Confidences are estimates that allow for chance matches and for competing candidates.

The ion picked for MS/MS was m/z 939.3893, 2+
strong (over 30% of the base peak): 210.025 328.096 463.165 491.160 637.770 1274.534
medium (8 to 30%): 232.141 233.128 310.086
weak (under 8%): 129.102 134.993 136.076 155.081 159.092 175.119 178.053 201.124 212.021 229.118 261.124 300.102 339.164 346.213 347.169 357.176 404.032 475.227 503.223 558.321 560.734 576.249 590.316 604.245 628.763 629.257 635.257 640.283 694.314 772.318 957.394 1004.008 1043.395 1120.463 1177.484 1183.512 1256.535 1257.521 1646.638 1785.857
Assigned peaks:
y1 +R	175.119
y2 +G	232.141
y3 +D	347.169
y4 +Q	475.227
y5 +C(cam)	635.257
y6 +H	772.318
y8 +GQ	957.394
y9 +Y	1120.463
y9++	560.734
y10 +G	1177.484
y11 +P	1274.534
y11++	637.770
y12++ +I	694.314
b3 +C(pyrocam)SP	328.096
b4 +Y	491.160
b5 +I	604.245
b14	1646.638
y11-H2O	1256.535
y11-H2O++	628.763
y11-NH3++	629.257
b3-H2O	310.086
a3	300.102
a4	463.165
a5	576.249
internal PG	155.081
internal PY-CO	233.128
internal PY	261.124
internal PGYGQ	503.223
internal PGYGQH	640.283
Imm-Y	136.076
Best hit: C(pyrocam)SPYIPGYGQHC(cam)QDGR
Certainty: medium, 70%

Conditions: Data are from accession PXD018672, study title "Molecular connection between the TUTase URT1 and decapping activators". Species sampled: Arabidopsis thaliana. Protein digestion was performed with trypsin.